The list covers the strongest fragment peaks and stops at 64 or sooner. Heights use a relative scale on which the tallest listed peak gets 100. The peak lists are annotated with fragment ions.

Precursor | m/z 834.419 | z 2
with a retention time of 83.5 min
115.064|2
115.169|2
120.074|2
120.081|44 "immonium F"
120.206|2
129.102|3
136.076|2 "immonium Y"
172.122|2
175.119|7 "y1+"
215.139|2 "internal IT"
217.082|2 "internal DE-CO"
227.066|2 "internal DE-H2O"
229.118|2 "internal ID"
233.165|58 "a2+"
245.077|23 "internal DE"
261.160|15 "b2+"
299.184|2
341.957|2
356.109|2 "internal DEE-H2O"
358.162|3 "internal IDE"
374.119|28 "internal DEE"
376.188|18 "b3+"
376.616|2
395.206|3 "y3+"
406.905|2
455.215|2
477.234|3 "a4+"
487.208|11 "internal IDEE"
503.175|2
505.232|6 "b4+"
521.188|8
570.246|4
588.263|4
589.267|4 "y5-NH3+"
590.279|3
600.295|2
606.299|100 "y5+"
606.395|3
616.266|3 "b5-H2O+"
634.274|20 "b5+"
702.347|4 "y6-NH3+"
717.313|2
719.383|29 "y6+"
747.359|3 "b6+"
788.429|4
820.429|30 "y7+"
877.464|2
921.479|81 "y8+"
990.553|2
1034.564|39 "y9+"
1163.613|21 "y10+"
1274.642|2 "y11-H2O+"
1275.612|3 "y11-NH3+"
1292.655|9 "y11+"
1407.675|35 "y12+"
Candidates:
  FIDEEITTLPNGYR	99%
Chemical formula: C75H114N18O25 | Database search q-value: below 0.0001 | Protein match: Uncharacterized protein YwbC (ywbC, P39586) | Location: 96-109 | Observed mass: 1666.823 Da | Order not shown by the fragments: F1-I2, P10-N11, G12-Y13

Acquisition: The study's record names Escherichia coli and Bacillus subtilis subsp. subtilis 6051-HGW. Sample conditions: strain: ATCC 6051; material: cells; medium: Bacillus minimal medium with glucose; treatment: glucose-2-13C labeling; dose: 0% 13C2 glucose (natural abundance). The digest was prepared with trypsin. Precursors were fragmented using HCD; instrument: Q Exactive Plus.